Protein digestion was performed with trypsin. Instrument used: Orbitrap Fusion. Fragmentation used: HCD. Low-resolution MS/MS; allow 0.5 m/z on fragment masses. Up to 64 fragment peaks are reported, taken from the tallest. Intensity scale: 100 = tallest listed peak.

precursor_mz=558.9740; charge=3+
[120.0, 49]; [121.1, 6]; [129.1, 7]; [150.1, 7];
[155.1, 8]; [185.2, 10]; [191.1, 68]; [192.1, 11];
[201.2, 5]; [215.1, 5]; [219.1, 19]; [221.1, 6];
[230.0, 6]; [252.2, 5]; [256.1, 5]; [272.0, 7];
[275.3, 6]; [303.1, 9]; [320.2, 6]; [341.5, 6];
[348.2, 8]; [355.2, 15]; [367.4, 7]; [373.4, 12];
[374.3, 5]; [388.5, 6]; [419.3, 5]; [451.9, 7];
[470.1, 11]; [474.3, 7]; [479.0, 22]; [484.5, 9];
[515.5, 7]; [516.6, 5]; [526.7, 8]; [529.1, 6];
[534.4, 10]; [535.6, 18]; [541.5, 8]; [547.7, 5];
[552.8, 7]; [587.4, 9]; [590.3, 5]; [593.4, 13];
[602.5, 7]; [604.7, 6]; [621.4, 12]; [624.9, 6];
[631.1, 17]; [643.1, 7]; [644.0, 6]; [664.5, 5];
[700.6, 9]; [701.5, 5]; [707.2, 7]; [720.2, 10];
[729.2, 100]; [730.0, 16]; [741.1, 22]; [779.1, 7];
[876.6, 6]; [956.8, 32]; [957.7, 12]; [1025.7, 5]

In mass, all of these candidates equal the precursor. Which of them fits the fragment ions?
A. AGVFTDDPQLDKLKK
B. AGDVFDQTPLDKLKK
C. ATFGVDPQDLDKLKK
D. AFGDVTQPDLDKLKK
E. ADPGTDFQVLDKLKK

D, which is AFGDVTQPDLDKLKK.

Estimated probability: 99%
Marked peaks:
y2 275.3
y8 956.8
y8^2+ 479.0
y10^2+ 593.4
y11^2+ 643.1
y12^2+ 700.6
y13^2+ 729.2
y14^3+ 535.6
b2 219.1
a2 191.1
y8-18^2+ or y8-17^2+ 470.1
y13-18^2+ or y13-17^2+ 720.2
Imm-F 120.0
y8 13C 957.7